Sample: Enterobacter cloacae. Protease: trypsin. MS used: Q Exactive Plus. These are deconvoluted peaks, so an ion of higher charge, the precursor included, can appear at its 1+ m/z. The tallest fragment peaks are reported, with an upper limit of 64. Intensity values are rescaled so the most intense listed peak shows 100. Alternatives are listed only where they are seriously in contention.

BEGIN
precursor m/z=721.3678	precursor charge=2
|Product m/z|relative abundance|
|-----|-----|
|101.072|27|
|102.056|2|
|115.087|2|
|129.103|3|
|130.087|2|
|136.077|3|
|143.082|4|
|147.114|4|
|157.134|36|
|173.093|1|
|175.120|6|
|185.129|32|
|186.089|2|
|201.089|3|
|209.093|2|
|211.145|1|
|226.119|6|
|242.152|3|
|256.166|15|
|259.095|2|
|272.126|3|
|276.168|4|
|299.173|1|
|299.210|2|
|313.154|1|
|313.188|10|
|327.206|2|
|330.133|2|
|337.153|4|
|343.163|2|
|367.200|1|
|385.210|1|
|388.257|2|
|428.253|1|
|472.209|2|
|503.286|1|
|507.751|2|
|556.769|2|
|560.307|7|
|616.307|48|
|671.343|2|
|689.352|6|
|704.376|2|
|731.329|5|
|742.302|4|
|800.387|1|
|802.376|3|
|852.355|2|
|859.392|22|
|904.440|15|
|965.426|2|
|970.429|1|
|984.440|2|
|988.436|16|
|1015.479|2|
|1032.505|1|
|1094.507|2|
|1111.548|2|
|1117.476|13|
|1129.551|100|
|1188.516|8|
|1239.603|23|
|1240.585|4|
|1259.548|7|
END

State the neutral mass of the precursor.
The neutral mass is 1440.721 Da, from (m/z − 1.00728) × 2.

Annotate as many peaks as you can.
| m/z | ion |
|---|---|
| 147.114 | y1 |
| 388.257 | y3 |
| 503.286 | y4 |
| 560.307 | y5 |
| 689.352 | y6 |
| 904.440 | y8 |
| 1032.505 | y9 |
| 1129.551 | y10 |
| 185.129 | b2 |
| 313.188 | b3 |
| 129.103 | y1-H2O |
| 130.087 | y1-NH3 |
| 671.343 | y6-H2O |
| 800.387 | y7-NH3 |
| 1015.479 | y9-NH3 |
| 507.751 | y9-H2O++ |
| 1111.548 | y10-H2O |
| 556.769 | y10-NH3++ |
| 1239.603 | y11-H2O |
| 1240.585 | y11-NH3 |
| 157.134 | a2 |
| 226.119 | int(QP) |
| 242.152 | int(IQ) |
| 313.154 | int(PQS) |
| 101.072 | Q immonium |
| 102.056 | E immonium |

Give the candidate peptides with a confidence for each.
1. AIQPQSQEGDLQK - 99%